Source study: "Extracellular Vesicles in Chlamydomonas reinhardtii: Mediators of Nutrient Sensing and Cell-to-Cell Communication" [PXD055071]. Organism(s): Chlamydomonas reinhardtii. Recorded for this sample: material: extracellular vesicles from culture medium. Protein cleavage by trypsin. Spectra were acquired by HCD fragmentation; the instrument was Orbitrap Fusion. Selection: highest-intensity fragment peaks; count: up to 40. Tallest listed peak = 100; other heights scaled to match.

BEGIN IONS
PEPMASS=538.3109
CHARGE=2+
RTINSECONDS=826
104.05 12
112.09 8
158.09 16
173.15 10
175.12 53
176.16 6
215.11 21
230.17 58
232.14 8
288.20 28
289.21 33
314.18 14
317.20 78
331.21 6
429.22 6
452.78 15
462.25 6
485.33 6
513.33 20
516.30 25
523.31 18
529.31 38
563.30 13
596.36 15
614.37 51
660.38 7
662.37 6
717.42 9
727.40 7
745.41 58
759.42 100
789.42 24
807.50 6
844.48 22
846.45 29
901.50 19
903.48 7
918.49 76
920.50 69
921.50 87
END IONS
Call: (tmt)-SPVTMVGR
Match confidence: 0.99
Elemental formula: C43[13C]4H83N12[15N]O13S
Precursor error: +1.3 ppm
Share of listed intensity explained: 63%
Bonds covered: 7 of 7
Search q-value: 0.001
Protein: Uncharacterized protein (CHLRE_07g321400v5, A0A2K3DJ22)
Organism: Chlamydomonas reinhardtii
Measured neutral mass: 1074.607 Da
Order not shown by the fragments: none
Peak identities:
mz,ion
759.42,y7+
317.20,b1+
745.41,b5+
230.17,whole tag
175.12,y1+
614.37,b4+
529.31,parent-H2O++
289.21,a1+
844.48,b6+
215.11,y2-NH3+
513.33,b3+
901.50,b7+
158.09,y1-NH3+
596.36,b4-H2O+
314.18,y3-NH3+
563.30,y5+
104.05,Imm-M
717.42,a5+
232.14,y2+
112.09,Imm-R-NH3
727.40,b5-H2O+
462.25,y4+
429.22,internal PVTM
662.37,y6+
485.33,a3+
331.21,y3+